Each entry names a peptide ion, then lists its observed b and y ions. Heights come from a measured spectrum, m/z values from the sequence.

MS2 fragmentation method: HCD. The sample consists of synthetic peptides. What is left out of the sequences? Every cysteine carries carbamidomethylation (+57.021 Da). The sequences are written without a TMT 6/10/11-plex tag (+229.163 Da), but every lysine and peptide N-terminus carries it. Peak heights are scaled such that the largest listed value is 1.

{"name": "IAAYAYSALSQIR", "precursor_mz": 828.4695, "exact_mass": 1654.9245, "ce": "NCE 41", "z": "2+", "peak_list": {"175.119": [0.53, "y1"],"288.203": [0.09, "y2"],"343.254": [1.00, "b1"],"414.291": [0.59, "b2"],"416.262": [0.06, "y3"],"485.328": [0.52, "b3"],"503.294": [0.08, "y4"],"616.378": [0.06, "y5"],"648.392": [0.46, "b4"],"687.415": [0.07, "y6"],"719.429": [0.51, "b5"],"774.447": [0.10, "y7"],"882.492": [0.18, "b6"],"937.510": [0.12, "y8"],"969.524": [0.15, "b7"],"1008.547": [0.20, "y9"],"1040.561": [0.10, "b8"],"1153.646": [0.04, "b9"],"1171.611": [0.12, "y10"],"1240.677": [0.03, "b10"],"1242.648": [0.15, "y11"],"1313.685": [0.40, "y12"]}}

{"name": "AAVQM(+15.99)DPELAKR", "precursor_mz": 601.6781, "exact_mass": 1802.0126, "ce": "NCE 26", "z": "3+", "peak_list": {"175.119": [0.02, "y1"],"301.207": [0.01, "b1"],"358.753": [0.05, "y4++"],"372.244": [0.01, "b2"],"471.313": [0.03, "b3"],"471.800": [1.00, "y6++"],"599.371": [0.01, "b4"],"814.958": [0.01, "b11++"],"861.434": [0.27, "b6"]}}

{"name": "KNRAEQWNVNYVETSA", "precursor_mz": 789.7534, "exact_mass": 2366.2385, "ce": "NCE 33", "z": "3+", "peak_list": {"177.087": [0.20, "y2"],"278.135": [0.06, "y3"],"407.177": [0.02, "y4"],"587.428": [0.01, "b1"],"593.359": [0.04, "b6++"],"686.398": [0.05, "b7++"],"743.420": [0.33, "b8++"],"792.954": [0.25, "b9++"],"849.976": [1.00, "b10++"],"931.507": [0.53, "b11++"],"981.042": [0.18, "b12++"],"1045.563": [0.21, "b13++"],"1096.087": [0.02, "b14++"]}}

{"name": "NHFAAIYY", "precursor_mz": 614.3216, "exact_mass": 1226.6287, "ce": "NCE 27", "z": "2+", "peak_list": {"182.081": [0.03, "y1"],"345.145": [0.24, "y2"],"350.192": [0.17, "b4++"],"385.711": [1.00, "b5++"],"442.253": [0.44, "b6++"],"481.272": [0.03, "b2"],"523.785": [0.09, "b7++"],"628.340": [0.03, "b3"],"699.378": [0.04, "b4"],"770.415": [0.17, "b5"],"883.499": [0.20, "b6"],"1046.562": [0.01, "b7"]}}